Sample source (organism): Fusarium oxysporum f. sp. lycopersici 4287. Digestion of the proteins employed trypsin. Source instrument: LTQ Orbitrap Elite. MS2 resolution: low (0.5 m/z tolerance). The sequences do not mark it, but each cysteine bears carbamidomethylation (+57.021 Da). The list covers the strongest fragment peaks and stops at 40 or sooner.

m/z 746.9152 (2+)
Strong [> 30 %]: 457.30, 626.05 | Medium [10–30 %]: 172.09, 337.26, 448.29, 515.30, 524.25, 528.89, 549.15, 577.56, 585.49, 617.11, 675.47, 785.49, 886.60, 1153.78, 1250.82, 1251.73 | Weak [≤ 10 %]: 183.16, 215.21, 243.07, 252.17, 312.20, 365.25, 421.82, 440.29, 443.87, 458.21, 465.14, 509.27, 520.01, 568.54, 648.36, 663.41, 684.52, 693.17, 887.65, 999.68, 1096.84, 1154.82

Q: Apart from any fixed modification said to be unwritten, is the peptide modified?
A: No, none to report.

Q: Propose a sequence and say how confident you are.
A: GGGAPGPLTTVKPGQR [near certain, 99%]

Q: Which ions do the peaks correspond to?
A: 172.09 (b3); 215.21 (a4); 243.07 (b4); 312.20 (a5); 440.29 (y4-17); 443.87 (y8^2+); 457.30 (y4); 458.21 (y4 iso1); 549.15 (y10^2+); 577.56 (y11^2+); 585.49 (y5); 617.11 (y12-18^2+); 626.05 (y12^2+); 684.52 (y6); 785.49 (y7); 886.60 (y8); 887.65 (y8 iso1); 999.68 (y9); 1096.84 (y10); 1153.78 (y11); 1154.82 (y11 iso1); 1250.82 (y12); 1251.73 (y12 iso1)

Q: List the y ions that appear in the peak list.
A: y4, y5, y6, y7, y8, y9, y10, y11 and y12.